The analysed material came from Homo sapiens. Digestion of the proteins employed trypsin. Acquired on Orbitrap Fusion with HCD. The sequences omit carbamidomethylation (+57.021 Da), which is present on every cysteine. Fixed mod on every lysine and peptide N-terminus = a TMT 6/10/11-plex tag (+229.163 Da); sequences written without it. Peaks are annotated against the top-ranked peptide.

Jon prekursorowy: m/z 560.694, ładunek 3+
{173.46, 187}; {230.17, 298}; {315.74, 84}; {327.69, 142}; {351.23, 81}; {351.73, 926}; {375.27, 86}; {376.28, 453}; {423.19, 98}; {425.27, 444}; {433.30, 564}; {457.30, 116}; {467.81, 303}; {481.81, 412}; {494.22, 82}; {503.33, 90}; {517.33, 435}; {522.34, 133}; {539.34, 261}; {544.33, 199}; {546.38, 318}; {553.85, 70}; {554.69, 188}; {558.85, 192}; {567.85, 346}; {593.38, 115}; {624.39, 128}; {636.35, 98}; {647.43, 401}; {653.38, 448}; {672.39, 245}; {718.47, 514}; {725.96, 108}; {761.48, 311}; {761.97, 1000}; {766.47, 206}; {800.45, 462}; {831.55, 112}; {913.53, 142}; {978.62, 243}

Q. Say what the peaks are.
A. 351.73 -> b2++ | 433.30 -> y2 | 376.28 -> y1 | 230.17 -> tag ion | 978.62 -> y5 | 554.69 -> p-H2O+++ | 624.39 -> b5++

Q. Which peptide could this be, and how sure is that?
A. KDKMGGK
Estimated probability: 85%
Runners-up: something else - 15%

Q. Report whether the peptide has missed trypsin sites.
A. Missed sites: 2, after K1 and K3.